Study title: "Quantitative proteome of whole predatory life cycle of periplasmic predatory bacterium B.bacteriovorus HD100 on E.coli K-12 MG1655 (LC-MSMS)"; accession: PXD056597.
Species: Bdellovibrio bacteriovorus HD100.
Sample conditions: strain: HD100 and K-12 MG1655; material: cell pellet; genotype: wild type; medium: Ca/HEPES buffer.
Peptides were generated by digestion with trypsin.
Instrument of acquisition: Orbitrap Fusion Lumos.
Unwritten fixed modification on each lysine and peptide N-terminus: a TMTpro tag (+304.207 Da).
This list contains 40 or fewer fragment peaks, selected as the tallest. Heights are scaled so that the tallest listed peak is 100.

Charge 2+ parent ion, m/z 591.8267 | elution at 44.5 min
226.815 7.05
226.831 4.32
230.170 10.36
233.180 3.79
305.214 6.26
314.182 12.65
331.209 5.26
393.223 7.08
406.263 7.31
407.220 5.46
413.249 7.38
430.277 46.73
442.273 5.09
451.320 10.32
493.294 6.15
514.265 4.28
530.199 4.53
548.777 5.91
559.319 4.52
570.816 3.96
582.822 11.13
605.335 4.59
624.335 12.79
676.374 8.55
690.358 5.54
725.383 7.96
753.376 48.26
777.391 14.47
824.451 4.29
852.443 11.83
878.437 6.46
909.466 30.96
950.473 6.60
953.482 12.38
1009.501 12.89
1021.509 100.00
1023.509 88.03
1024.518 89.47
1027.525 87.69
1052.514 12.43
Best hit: TSMEVGVR (near certain, 99%)
Mods: only the fixed ones
Monoisotopic mass: 1181.6399 Da
Explained intensity: 33%
Backbone bonds with an ion: 6 of 7
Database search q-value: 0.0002
Protein: Acyl-CoA thioester hydrolase (Bd1827, Q6MM21)
Position in protein: 102-109
Protein's organism: Bdellovibrio bacteriovorus
Order not fixed by the main ion series: V7-R8
Assignments: 305.21 intact tag, 314.18 y3-NH3+, 331.21 y3+, 406.26 b1+, 413.25 y4-NH3+, 430.28 y4+, 493.29 b2+, 559.32 y5+, 582.82 p-H2O++, 624.34 b3+, 690.36 y6+, 725.38 a4+, 753.38 b4+, 777.39 y7+, 824.45 a5+, 852.44 b5+, 909.47 b6+